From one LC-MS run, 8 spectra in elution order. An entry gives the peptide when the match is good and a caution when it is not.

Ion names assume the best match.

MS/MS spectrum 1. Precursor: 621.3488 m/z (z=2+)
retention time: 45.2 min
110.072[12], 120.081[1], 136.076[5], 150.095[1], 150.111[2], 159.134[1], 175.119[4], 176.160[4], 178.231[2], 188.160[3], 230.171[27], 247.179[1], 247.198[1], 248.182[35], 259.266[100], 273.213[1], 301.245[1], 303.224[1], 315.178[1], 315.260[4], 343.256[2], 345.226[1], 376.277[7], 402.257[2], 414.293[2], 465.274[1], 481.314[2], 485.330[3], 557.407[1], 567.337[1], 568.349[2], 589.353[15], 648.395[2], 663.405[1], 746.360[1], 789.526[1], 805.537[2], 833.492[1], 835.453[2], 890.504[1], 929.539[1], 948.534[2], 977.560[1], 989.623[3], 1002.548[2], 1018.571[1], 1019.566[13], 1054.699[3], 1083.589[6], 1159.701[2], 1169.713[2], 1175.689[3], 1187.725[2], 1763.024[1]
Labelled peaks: 175.119 is y1 +R, 345.226 is y3 +GI, 343.256 is b1 +[TMT6plex]-L, 414.293 is b2 +A, 485.330 is b3 +A, 648.395 is b4 +Y, 315.260 is a1, 136.076 is imm Y, 230.171 is tag ion
Peptide call: [TMT6plex]-LAAYM[Oxidation]TGIR picked at isotope +1, 0.75 or none of these, 0.25
Neutral mass: 1240.683 Da (M+1 peak)

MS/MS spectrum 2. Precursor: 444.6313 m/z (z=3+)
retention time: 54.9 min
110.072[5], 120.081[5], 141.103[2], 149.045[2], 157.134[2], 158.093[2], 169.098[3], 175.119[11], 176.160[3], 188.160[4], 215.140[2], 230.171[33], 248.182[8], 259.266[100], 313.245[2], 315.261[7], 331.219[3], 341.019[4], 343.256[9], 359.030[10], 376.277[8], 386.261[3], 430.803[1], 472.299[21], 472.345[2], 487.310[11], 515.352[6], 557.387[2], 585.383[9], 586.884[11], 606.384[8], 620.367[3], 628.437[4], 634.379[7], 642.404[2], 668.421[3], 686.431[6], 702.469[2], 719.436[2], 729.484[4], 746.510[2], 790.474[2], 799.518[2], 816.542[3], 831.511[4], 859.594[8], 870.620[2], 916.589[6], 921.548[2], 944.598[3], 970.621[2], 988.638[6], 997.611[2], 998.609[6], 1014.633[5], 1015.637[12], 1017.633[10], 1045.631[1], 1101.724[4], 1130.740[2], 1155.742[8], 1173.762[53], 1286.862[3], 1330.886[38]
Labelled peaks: 175.119 is y1 +R, 746.510 is y4 +TLK[TMT6plex], 859.594 is y5 +I, 988.638 is y6 +E, 343.256 is b1 +[TMT6plex]-L, 472.299 is b2 +E, 585.383 is b3 +I, 686.431 is b4 +T, 799.518 is b5 +L, 158.093 is y1-NH3, 515.352 is y2-NH3, 628.437 is y3-NH3, 729.484 is y4-NH3, 970.621 is y6-H2O, 668.421 is b4-H2O, 315.261 is a1, 557.387 is a3, 1330.886 is parent, 230.171 is tag ion
Peptide call: [TMT6plex]-LEITLK[TMT6plex]R picked at isotope +1, 0.99
Elemental formula: C55[13C]8H113N13[15N]2O15; Intensity explained: 34%; Protein's organism: Bacillus subtilis; Neutral mass: 1330.872 Da (M+1 peak)

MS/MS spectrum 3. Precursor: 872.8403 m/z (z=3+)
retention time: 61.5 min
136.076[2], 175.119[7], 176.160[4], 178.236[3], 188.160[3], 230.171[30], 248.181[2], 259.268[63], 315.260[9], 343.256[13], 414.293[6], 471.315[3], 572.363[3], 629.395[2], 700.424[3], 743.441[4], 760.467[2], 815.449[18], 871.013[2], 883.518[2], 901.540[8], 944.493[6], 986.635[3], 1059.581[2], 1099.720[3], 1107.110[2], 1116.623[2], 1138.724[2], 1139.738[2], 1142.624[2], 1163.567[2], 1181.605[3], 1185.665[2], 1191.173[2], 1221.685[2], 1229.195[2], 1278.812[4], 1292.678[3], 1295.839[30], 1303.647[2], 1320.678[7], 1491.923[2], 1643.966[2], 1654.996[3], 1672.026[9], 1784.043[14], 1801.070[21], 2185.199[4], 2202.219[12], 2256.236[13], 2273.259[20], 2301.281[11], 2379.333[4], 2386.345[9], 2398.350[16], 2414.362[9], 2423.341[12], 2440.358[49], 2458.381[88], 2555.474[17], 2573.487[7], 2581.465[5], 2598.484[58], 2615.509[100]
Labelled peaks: 175.119 is y1 +R, 760.467 is y4 +NNK[TMT6plex], 986.635 is y6 +LL, 1099.720 is y7 +L, 1295.839 is y9 +PV, 1672.026 is y12 +YGR, 1801.070 is y13 +E, 2202.219 is y17, 2273.259 is y18 +A, 343.256 is b1 +[TMT6plex]-L, 414.293 is b2 +A, 471.315 is b3 +G, 572.363 is b4 +T, 700.424 is b5 +Q, 815.449 is b6 +D, 944.493 is b7 +E, 1320.678 is b10 +YGR, 629.395 is y3-NH3, 743.441 is y4-NH3, 1278.812 is y9-NH3, 1654.996 is y12-NH3, 1784.043 is y13-NH3, 2185.199 is y17-NH3, 2256.236 is y18-NH3, 1303.647 is b10-NH3, 315.260 is a1, 1292.678 is a10, 2615.509 is parent, 136.076 is imm Y, 230.171 is tag ion
Peptide call: [TMT6plex]-LAGTQDEYGRPVLLLNNK[TMT6plex]R picked at isotope +1, 0.99
Elemental formula: C110[13C]8H197N31[15N]2O33; Intensity explained: 47%; Protein's organism: Bacillus subtilis; Neutral mass: 2615.499 Da (M+1 peak)

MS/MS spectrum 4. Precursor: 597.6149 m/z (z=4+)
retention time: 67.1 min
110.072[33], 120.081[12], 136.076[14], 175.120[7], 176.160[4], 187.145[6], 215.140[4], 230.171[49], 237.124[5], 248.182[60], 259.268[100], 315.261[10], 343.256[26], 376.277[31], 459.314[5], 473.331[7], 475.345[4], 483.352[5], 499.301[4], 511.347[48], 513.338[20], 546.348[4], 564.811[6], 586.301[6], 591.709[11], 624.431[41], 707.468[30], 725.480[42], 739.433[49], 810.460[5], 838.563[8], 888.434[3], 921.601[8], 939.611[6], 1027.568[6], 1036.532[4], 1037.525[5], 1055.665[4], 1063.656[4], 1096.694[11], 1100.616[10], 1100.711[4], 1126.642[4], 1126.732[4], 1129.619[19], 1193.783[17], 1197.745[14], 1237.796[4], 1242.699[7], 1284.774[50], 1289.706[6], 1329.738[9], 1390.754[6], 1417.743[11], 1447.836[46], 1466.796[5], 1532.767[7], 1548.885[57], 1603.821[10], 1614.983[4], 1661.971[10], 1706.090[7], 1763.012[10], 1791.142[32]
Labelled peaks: 376.277 is y1 +K[TMT6plex], 513.338 is y2 +H, 739.433 is y4 +PE, 1096.694 is y5 +K[TMT6plex], 1197.745 is y6 +T, 1284.774 is y7 +S, 1447.836 is y8 +Y, 1548.885 is y9 +T, 1661.971 is y10 +L, 1763.012 is y11 +T, 343.256 is b1 +[TMT6plex]-L, 511.347 is b3 +PA, 624.431 is b4 +I, 725.480 is b5 +T, 838.563 is b6 +L, 939.611 is b7 +T, 707.468 is b5-H2O, 921.601 is b7-H2O, 315.261 is a1, 483.352 is a3, 187.145 is internal IT-CO, 215.140 is internal IT, 459.314 is internal TK[TMT6plex], 546.348 is internal STK[TMT6plex], 110.072 is imm H, 136.076 is imm Y, 230.171 is tag ion
Peptide call: [TMT6plex]-LPAITLTYSTK[TMT6plex]PEHK[TMT6plex] picked at isotope +1, 0.99
Elemental formula: C102[13C]12H187N22[15N]3O29; Intensity explained: 60%; Protein's organism: Bacillus subtilis; Neutral mass: 2386.430 Da (M+1 peak)

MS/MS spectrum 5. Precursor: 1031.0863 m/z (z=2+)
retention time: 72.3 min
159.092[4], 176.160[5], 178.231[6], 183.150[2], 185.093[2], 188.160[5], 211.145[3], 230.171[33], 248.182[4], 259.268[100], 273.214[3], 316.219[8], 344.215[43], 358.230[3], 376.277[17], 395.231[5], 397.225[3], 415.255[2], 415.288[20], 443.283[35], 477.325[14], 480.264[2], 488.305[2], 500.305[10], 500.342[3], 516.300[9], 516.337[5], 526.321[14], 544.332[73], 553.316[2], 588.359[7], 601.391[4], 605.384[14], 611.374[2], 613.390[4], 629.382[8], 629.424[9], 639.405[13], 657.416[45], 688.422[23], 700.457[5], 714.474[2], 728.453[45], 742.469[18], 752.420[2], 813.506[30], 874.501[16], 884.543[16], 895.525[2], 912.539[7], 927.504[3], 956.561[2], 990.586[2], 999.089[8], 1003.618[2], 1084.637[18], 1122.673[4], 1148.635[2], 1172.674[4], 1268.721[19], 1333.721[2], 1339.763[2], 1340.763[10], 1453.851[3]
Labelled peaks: 376.277 is y1 +K[TMT6plex], 477.325 is y2 +T, 605.384 is y3 +Q, 752.420 is y4 +M[Oxidation], 1148.635 is y7 +PLW, 344.215 is b1 +[TMT6plex]-N, 443.283 is b2 +V, 544.332 is b3 +T, 657.416 is b4 +I, 728.453 is b5 +A, 912.539 is b7 +PS, 1122.673 is b9 +PL, 588.359 is y3-NH3, 688.422 is y4-CH4SO, 874.501 is y5-CH4SO, 1084.637 is y7-CH4SO, 1268.721 is y9-CH4SO, 1339.763 is y10-CH4SO, 526.321 is b3-H2O, 639.405 is b4-H2O, 316.219 is a1, 415.288 is a2, 516.337 is a3, 629.424 is a4, 700.457 is a5, 884.543 is a7, 183.150 is internal PL-CO, 185.093 is internal PS, 211.145 is internal PL, 395.231 is internal PSPL, 397.225 is internal PLW, 159.092 is imm W, 230.171 is tag ion, 1340.763 is y10-CH4SO isotope
Peptide call: [TMT6plex]-NVTIAPSPLWM[Oxidation]QTK[TMT6plex] picked at isotope +1, 0.98
Elemental formula: C88[13C]8H156N20[15N]2O25S; Intensity explained: 68%; Protein's organism: Bacillus subtilis; Neutral mass: 2060.158 Da (M+1 peak)

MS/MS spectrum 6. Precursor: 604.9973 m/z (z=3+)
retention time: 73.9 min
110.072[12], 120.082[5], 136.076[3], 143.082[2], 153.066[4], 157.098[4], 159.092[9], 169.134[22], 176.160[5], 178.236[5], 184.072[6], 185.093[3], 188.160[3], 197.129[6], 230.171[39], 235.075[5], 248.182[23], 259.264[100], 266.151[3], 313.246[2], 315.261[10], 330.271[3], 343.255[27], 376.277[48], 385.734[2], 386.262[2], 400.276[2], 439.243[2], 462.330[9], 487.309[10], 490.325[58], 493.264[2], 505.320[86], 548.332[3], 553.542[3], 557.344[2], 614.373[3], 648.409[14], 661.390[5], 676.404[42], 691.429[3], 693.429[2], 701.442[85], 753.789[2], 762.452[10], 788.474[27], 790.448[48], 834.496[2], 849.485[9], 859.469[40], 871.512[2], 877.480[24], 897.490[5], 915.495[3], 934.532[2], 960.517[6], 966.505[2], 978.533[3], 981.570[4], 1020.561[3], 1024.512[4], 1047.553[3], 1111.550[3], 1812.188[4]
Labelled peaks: 376.277 is y1 +K[TMT6plex], 505.320 is y2 +E, 701.442 is y4 +PV, 788.474 is y5 +S, 343.255 is b1 +[TMT6plex]-L, 490.325 is b2 +F, 676.404 is b3 +W, 790.448 is b4 +N, 877.480 is b5 +S, 1024.512 is b6 +M[Oxidation], 1111.550 is b7 +S, 487.309 is y2-H2O, 385.734 is y5-H2O^2, 871.512 is y6-CH4SO, 859.469 is b5-H2O, 960.517 is b6-CH4SO, 1047.553 is b7-CH4SO, 315.261 is a1, 462.330 is a2, 648.409 is a3, 762.452 is a4, 849.485 is a5, 157.098 is internal SP-CO, 169.134 is internal PV-CO, 185.093 is internal SP, 197.129 is internal PV, 235.075 is internal SM[Oxidation], 120.082 is imm F, 159.092 is imm W, 230.171 is tag ion
Peptide call: [TMT6plex]-LFWNSM[Oxidation]SPVEK[TMT6plex] picked at isotope +1, 0.99
Elemental formula: C78[13C]8H132N16[15N]2O22S; Intensity explained: 74%; Protein's organism: Bacillus subtilis; Neutral mass: 1811.970 Da (M+1 peak)

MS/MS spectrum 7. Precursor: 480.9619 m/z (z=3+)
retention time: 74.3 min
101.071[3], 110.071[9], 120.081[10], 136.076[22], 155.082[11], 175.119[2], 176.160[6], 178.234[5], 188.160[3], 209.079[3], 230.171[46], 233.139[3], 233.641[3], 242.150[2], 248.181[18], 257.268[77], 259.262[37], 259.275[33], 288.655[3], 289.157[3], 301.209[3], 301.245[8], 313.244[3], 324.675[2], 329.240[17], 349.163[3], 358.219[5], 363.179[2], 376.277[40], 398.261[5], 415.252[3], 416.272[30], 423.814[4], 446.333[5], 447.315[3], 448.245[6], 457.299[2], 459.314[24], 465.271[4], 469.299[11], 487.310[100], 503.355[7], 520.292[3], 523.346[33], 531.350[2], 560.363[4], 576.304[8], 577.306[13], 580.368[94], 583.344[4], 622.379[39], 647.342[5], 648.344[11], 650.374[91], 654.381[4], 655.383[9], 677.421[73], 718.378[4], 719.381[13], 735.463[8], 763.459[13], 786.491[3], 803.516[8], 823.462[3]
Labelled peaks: 376.277 is y1 +K[TMT6plex], 523.346 is y2 +F, 580.368 is y3 +G, 677.421 is y4 +P, 329.240 is b1 +[TMT6plex]-V, 416.272 is b2 +S, 487.310 is b3 +A, 650.374 is b4 +Y, 763.459 is b5 +L, 398.261 is b2-H2O, 469.299 is b3-H2O, 301.245 is a1, 459.314 is a3, 622.379 is a4, 735.463 is a5, 155.082 is internal PG, 120.081 is imm F, 136.076 is imm Y, 230.171 is tag ion
Peptide call: [TMT6plex]-VSAYLPGFK[TMT6plex] picked at isotope +1, 0.99
Elemental formula: C64[13C]8H112N12[15N]2O16; Intensity explained: 66%; Protein's organism: Bacillus subtilis; Neutral mass: 1439.864 Da (M+1 peak)

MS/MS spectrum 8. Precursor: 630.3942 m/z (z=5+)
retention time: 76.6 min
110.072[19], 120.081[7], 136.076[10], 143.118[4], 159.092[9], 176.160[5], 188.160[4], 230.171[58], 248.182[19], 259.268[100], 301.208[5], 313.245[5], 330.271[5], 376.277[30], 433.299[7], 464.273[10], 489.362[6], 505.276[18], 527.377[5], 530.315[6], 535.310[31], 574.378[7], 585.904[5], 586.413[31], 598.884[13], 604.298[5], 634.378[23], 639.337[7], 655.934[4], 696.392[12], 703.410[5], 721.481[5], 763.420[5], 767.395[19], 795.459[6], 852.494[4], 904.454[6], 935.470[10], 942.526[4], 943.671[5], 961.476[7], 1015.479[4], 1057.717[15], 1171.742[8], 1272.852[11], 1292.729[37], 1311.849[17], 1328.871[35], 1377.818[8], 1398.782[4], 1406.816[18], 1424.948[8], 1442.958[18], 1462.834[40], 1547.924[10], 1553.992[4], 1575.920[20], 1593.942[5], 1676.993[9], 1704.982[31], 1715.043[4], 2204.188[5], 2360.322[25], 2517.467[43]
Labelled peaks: 376.277 is y1 +K[TMT6plex], 489.362 is y2 +I, 586.413 is y3 +P, 943.671 is y4 +K[TMT6plex], 1057.717 is y5 +N, 585.904 is y6^2 +L, 1328.871 is y8 +GT, 721.481 is y9^2 +I, 301.208 is b1 +[TMT6plex]-A, 464.273 is b2 +Y, 535.310 is b3 +A, 634.378 is b4 +V, 763.420 is b5 +E, 935.470 is b7 +GD, 1292.729 is b8 +K[TMT6plex], 703.410 is b9^2 +I, 1462.834 is b10 +G, 1575.920 is b11 +L, 852.494 is b12^2 +Q, 1311.849 is y8-NH3, 655.934 is y8-H2O^2, 1547.924 is a11, 530.315 is internal GDK[TMT6plex], 136.076 is imm Y, 230.171 is tag ion
Peptide call: [TMT6plex]-AYAVEGDK[TMT6plex]IGLQIGTLNK[TMT6plex]PIK[TMT6plex] picked at isotope +3, 0.98
Elemental formula: C133[13C]16H250N30[15N]4O38; Intensity explained: 46%; Protein's organism: Bacillus subtilis; Neutral mass: 3146.935 Da (M+3 peak)

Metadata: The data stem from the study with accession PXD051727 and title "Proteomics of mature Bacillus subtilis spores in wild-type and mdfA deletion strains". Source organism: Bacillus subtilis PY79. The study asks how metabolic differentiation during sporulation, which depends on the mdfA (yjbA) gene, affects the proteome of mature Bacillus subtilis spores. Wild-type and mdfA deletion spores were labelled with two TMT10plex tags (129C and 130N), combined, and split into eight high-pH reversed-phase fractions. The sample: strain: PY79; material: mature spores; extract: high pH reversed-phase peptide fraction; fraction: 7. The enzyme used for digestion was trypsin. Spectra from Orbitrap Fusion.